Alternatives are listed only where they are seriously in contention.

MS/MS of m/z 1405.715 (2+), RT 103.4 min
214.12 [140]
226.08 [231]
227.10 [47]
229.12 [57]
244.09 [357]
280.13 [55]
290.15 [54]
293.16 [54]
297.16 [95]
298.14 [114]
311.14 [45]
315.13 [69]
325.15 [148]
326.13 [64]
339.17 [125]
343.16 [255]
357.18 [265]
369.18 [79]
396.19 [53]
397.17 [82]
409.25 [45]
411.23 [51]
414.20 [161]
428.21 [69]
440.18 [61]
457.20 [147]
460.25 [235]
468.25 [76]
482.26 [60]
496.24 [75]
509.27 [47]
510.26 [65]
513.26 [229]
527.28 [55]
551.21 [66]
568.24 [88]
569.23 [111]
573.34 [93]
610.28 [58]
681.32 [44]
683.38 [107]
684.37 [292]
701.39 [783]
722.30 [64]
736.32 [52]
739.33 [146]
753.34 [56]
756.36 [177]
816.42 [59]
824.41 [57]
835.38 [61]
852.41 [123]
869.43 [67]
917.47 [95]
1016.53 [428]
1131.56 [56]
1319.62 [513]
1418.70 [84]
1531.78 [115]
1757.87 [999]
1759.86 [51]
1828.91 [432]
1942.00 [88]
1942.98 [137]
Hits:
#1 AVENVNEIIAPELVGMDVTDQIGIDR: 99%
Monoisotopic mass: 2809.4168 Da
Intensity explained: 82%
Bonds covered: 17 of 25
Peak identities: y2 290.15 | y4 460.25 | y5 573.34 | y6 701.39 | y7 816.42 | y8 917.47 | y9 1016.53 | y10 1131.56 | y12 1319.62 | y13 1418.70 | y14 1531.78 | y16 1757.87 | y17 1828.91 | y18 1942.00 | b4 414.20 | b5 513.26 | b7 756.36 | b8 869.43 | y6-H2O 683.38 | y6-NH3 684.37 | b4-H2O 396.19 | b4-NH3 397.17 | b5-NH3 496.24 | b6-NH3 610.28 | b7-NH3 739.33 | b8-NH3 852.41 | int. NV 214.12 | int. EN-H2O 226.08 | int. PE 227.10 | int. VE 229.12 | int. EN 244.09 | int. APE-H2O 280.13 | int. APE 298.14 | int. VEN-H2O 325.15 | int. NEI-H2O 339.17 | int. VEN 343.16 | int. NEI 357.18 | int. IAPE 411.23 | int. ENVN 457.20

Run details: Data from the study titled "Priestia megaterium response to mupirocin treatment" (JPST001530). Source species: Priestia megaterium NBRC 15308 = ATCC 14581. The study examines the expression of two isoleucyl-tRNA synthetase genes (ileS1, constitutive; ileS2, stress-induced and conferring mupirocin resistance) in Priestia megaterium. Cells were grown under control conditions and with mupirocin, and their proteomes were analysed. Sample conditions: strain: NBRC 15308 (ATCC 14581). Proteins were proteolysed with trypsin. The data come from Q Exactive.